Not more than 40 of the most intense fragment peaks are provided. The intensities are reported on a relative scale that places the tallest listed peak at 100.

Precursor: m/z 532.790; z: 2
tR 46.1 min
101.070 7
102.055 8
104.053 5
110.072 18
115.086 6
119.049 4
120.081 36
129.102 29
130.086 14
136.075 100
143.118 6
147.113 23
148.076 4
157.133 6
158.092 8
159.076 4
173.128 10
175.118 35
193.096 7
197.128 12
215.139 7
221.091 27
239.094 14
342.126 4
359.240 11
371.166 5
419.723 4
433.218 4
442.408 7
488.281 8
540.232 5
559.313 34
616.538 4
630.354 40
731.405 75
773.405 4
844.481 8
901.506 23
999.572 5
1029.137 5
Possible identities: {"YGLTAAELAR": "almost certain, 99%"}
Modifications: none
Calculated mass: 1063.5662 Da
Bond coverage: 8 of 9
Protein match: DUF1343 domain-containing protein (HMPREF9195_02020, A0AA87NNL0)
Neutral mass: 1063.565 Da
Order not fixed by the main ion series: L8-A9
Assigned peaks: 102.055 is imm E, 136.075 is imm Y, 158.092 is y1-NH3, 175.118 is y1, 193.096 is a2, 197.128 is internal-LT-H2O, 215.139 is internal-LT, 221.091 is b2, 359.240 is y3, 488.281 is y4, 559.313 is y5, 630.354 is y6, 731.405 is y7, 844.481 is y8, 901.506 is y9

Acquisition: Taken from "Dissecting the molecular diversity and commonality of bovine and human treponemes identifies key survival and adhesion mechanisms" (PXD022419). The proteins were cleaved with trypsin. Acquisition instrument: Q Exactive.